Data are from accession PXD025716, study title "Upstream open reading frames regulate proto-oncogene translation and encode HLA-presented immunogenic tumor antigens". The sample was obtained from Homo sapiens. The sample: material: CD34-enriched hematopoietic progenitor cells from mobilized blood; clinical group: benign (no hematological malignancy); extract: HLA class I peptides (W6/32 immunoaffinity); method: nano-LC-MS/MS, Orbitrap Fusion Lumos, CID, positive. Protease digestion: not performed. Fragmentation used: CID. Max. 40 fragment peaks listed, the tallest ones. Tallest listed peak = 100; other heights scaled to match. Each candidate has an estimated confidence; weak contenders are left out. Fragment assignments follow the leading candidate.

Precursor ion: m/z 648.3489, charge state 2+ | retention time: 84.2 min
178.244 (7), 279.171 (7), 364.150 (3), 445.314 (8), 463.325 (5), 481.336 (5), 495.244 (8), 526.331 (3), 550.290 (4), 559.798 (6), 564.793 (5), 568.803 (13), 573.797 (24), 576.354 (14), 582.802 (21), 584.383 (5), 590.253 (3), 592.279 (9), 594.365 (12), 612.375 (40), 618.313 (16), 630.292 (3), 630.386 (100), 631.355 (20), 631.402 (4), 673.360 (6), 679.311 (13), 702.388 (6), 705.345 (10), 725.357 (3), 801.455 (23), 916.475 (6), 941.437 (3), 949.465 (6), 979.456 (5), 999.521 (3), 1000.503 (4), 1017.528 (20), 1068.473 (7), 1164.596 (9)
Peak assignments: 279.171 = y2; 495.244 = y4; 725.357 = y6; 941.437 = y8; 702.388 = b6; 801.455 = b7; 916.475 = b8; 1017.528 = b9; 1164.596 = b10; 582.802 = b10 2+; 999.521 = b9-H2O; 1000.503 = b9-NH3; 573.797 = b10-H2O 2+; 364.150 = int. DTF
Leading candidate: KLLDTMVDTFL (almost certain)
Modifications: none | Calculated mass: 1294.6843 Da | Mass error: -0.8 ppm | Share of listed intensity explained: 30% | Backbone bonds with an ion: 7 of 10 | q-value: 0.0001 | Protein match: Polyamine-modulated factor 1 (PMF1, Q6P1K2) | Species: Homo sapiens | Precursor neutral mass: 1294.683 Da | Residues the ladder does not order: K1-L3, D4-T5
Apparently also in the isolation window: SLM[Oxidation]PFSPYEPL/2 at m/z 648.81, with 592.279 = b5; 618.313 = y5; 679.311 = b6; 705.345 = y6; 949.465 = y8; 1068.473 = b9